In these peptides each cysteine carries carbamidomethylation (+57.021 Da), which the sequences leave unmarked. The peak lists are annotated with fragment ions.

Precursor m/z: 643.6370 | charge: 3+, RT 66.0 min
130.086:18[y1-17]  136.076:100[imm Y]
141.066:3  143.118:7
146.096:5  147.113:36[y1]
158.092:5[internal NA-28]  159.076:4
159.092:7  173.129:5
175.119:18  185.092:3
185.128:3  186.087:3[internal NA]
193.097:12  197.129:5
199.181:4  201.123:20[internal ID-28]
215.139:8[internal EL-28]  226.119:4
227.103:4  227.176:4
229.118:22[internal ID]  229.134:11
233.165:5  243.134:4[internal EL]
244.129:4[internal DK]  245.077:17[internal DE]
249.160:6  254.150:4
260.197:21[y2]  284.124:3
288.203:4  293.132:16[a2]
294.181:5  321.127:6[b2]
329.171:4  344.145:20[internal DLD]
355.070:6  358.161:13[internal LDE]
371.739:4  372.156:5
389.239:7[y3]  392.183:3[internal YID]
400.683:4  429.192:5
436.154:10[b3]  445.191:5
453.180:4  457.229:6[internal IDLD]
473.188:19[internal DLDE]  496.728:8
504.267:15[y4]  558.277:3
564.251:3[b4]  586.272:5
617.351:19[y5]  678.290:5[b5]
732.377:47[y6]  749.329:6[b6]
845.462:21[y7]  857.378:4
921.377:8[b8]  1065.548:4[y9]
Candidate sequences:
  (+42.01)-MFDKNADGYIDLDELK [99%]
Calculated mass: 1927.8873 Da | Error: +0.9 ppm | Bond coverage: 14 of 15 | Source protein: Troponin C, slow skeletal and cardiac muscles (TNNC1, P63316) | Protein's organism: Homo sapiens | Precursor neutral mass: 1927.889 Da | Residues the ladder does not order: M1-F2

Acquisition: Sample origin: Homo sapiens. Conditions of this sample: clinical group: histologically normal; time: fetal; material: heart; extract: SDS-PAGE gel protein fractionation; method: gel fractionation, LTQ Orbitrap Velos; fraction: 22. Proteins were cut into peptides with trypsin. The fragments were produced by HCD.